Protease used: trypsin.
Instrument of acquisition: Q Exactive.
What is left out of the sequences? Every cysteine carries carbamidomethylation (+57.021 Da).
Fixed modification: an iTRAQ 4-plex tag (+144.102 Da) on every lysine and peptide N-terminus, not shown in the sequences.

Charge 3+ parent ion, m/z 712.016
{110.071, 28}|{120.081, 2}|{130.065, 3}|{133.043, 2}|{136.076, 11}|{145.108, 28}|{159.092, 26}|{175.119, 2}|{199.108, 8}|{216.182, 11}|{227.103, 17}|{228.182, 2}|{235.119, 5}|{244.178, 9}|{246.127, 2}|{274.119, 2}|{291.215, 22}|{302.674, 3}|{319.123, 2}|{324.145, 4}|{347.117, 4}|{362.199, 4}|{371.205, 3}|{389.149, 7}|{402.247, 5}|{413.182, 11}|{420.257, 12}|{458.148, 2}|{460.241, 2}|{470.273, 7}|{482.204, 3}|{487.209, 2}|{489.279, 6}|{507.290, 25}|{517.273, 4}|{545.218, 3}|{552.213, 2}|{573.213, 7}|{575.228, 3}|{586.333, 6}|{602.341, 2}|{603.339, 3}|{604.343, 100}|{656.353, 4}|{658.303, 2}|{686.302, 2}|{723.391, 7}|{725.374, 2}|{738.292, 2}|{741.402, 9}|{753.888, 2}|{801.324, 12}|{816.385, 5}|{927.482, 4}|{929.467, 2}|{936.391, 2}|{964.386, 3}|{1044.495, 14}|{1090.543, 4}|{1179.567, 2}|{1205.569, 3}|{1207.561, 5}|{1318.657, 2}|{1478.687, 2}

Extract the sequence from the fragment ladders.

The precursor appears at m/z 712.016 with charge 3+; its neutral mass is 2133.026 Da.

y ladder as read from the C-terminus, with water plus a proton (19.018) as the base:
y1 291.215: +272.197 = K(+144.10)
y2 420.257: +129.042 = E
y3 507.290: +87.033 = S
y4 604.343: +97.053 = P
y5 741.402: +137.059 = H
y6 927.482: +186.080 = W
y7 1090.543: +163.061 = Y
y8 1205.569: +115.026 = D
y9 1318.657: +113.088 = L/I
y10 1478.687: +160.030 = C(+57.02)
Interval from the last y ion to the full peptide (MH+): 655.35 = an unread stretch

b ladder as read from the N-terminus, with a proton (1.007) as the base:
b1 244.178: +243.171 = V with the terminal +144.10
b3 470.273: +226.095 = possibly E + P
b4 656.353: +186.080 = W
b5 816.385: +160.032 = C(+57.02)
b6 929.467: +113.082 = L/I
b7 1044.495: +115.028 = D
b8 1207.561: +163.066 = Y

Combined: V<gap 226.095>WCLDYWHPSEK. These steps give only the mass of each gap. Mass does not tell L from I, so L stands for either.

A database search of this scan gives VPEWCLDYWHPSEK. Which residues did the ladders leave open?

226.095: PE, 226.095 by calculation
Total: 2133.023 Da calculated, 2133.026 Da from the precursor.

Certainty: very strong
Fragment ions: 110.071 immonium H, 133.043 immonium C(cam), 136.076 immonium Y, 145.108 tag ion, 159.092 immonium W, 199.108 internal PE-CO, 216.182 a(1), 227.103 internal PE, 235.119 internal HP, 244.178 b(1), 291.215 y(1), 302.674 y(4)^2, 319.123 internal WC-CO, 324.145 internal WH, 347.117 internal WC, 362.199 y(5)-H2O^2, 371.205 y(5)^2, 389.149 internal CLD, 402.247 y(2)-H2O, 413.182 internal PEW, 420.257 y(2), 470.273 b(3), 487.209 internal YWH, 489.279 y(3)-H2O, 507.290 y(3), 552.213 internal CLDY, 573.213 internal PEWC, 575.228 internal WCLD, 586.333 y(4)-H2O, 604.343 y(4), 656.353 b(4), 686.302 internal PEWCL, 723.391 y(5)-H2O, 741.402 y(5), 801.324 internal PEWCLD, 816.385 b(5), 927.482 y(6), 929.467 b(6), 1044.495 b(7), 1090.543 y(7), 1179.567 a(8), 1205.569 y(8), 1207.561 b(8), 1318.657 y(9), 1478.687 y(10)